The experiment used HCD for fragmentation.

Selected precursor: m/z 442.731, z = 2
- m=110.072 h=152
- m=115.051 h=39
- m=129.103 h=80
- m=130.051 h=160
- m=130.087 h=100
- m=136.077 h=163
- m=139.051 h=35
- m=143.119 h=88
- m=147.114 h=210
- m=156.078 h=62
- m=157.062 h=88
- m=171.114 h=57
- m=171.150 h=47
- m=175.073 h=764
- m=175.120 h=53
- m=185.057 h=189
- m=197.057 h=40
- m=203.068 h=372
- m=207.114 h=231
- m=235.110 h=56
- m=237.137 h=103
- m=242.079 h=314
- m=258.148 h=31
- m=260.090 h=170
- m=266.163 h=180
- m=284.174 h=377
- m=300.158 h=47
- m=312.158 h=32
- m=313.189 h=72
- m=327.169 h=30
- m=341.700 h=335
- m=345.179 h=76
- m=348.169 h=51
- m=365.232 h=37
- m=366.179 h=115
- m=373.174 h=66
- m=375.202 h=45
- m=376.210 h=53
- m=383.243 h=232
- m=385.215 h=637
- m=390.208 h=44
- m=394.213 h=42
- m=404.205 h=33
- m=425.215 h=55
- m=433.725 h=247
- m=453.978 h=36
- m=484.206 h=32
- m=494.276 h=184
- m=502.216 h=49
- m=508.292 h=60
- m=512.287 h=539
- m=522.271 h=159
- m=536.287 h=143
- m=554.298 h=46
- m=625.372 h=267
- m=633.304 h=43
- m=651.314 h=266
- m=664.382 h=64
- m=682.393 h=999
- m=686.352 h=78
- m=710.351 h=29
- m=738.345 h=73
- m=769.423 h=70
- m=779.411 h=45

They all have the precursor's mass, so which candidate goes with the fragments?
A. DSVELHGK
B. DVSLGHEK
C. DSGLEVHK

(C)
Matched ions (b and y): 7 for A, 4 for B and 15 for C.

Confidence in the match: 99%
Annotated peaks:
m/z 682.39: y6
m/z 175.07: a2
m/z 385.22: y7++
m/z 512.29: y4
m/z 284.17: y2
m/z 203.07: b2
m/z 341.70: y6++
m/z 242.08: b3-H2O
m/z 625.37: y5
m/z 433.73: prec-H2O++
m/z 383.24: y3
m/z 147.11: y1
m/z 185.06: b2-H2O
m/z 494.28: y4-H2O
m/z 266.16: y2-H2O
m/z 260.09: b3
m/z 110.07: Imm-H
m/z 366.18: int(EVH)
m/z 237.14: int(VH)
m/z 130.09: y1-NH3
m/z 143.12: int(GL-CO)
m/z 129.10: y1-H2O
m/z 345.18: a4
m/z 738.35: b7
m/z 313.19: y5++
m/z 769.42: y7
m/z 373.17: b4
m/z 664.38: y6-H2O
m/z 171.11: int(GL)
m/z 376.21: y7-H2O++
m/z 348.17: int(EVH-H2O)
m/z 502.22: b5
m/z 300.16: int(GLE)
m/z 365.23: y3-H2O
m/z 484.21: b5-H2O
m/z 258.15: int(SGL)
m/z 710.35: a7